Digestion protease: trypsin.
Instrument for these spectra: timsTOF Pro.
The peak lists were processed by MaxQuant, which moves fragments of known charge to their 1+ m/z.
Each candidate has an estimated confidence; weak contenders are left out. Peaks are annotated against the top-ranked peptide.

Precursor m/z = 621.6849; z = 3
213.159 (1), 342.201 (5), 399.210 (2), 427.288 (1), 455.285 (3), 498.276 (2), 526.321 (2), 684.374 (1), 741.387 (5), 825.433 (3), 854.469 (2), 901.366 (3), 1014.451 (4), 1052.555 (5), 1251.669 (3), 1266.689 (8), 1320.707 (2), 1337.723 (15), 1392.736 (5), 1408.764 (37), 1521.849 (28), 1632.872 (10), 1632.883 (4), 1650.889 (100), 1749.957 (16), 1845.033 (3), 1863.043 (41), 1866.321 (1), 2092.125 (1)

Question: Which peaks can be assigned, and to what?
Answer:
399.210 → y3
498.276 → y4
825.433 → y7
1052.555 → y9
1266.689 → y10
1337.723 → y11
1408.764 → y12
1521.849 → y13
1650.889 → y14
1749.957 → y15
213.159 → b2
342.201 → b3
455.285 → b4
526.321 → b5
1320.707 → y11-NH3
1632.883 → y14-H2O
427.288 → a4
1863.043 → precursor

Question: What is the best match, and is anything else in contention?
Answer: LVEIAAK[hydroxyisobutyryl]NLQAQVSHR
Certainty: 90%

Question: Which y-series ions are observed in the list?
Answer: y3, y4, y7, y9, y10, y11, y12, y13, y14 and y15.

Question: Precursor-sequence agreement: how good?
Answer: Theoretical m/z 621.6864; mass error -2.4 ppm.

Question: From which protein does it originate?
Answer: Peroxisomal acyl-coenzyme A oxidase 1 (Acox1, Q9R0H0), residues 494 to 509 (not unique: other genes encoding it, 1).